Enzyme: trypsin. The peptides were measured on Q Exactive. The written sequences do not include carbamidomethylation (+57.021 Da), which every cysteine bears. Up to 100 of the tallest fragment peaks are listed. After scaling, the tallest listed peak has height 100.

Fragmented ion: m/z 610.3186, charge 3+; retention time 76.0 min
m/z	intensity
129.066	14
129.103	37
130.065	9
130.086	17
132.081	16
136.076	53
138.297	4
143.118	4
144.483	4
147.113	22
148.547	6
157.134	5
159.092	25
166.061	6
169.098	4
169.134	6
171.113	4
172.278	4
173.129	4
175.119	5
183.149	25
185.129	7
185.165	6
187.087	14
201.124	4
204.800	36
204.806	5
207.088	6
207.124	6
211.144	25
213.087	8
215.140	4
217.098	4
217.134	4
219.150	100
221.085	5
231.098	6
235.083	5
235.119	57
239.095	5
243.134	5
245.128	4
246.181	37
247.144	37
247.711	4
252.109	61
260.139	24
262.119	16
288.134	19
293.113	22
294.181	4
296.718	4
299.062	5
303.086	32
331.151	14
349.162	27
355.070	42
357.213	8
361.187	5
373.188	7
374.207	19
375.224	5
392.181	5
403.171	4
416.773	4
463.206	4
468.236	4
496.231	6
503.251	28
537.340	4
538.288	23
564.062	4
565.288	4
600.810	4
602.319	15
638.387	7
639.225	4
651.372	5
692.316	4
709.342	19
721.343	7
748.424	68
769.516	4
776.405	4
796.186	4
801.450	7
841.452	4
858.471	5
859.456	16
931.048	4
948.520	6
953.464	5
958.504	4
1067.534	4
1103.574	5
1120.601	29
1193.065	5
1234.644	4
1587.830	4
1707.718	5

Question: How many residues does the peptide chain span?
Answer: The peptide is 15 residues long.

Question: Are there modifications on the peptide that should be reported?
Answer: None.

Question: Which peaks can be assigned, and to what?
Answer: y1 +K 147.113, y2 +V 246.181, y3 +E 375.224, y4 +Y 538.288, y5 +L 651.372, y6 +P 748.424, y9 +PFQ 1120.601, y10 +N 1234.644, b2 +VF 247.144, b3 +N 361.187, b6 +PHN 709.342, b8 +PF 953.464, y1-H2O 129.103, y1-NH3 130.086, y3-H2O 357.213, y7-H2O 858.471, y7-NH3 859.456, y9-NH3 1103.574, b6-NH3 692.316, a2 219.150, internal-NPH 349.162, internal-PFQ 373.188, internal-PLY 374.207, internal-YEV 392.181, internal-NPHN 463.206, internal-FNPH 496.231, internal-PLYE 503.251, internal-PLYEV 602.319, internal-PHNPFQ 721.343, imm(Y) 136.076

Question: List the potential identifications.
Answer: VFNPHNPFQPLYEVK [near certain, 99%]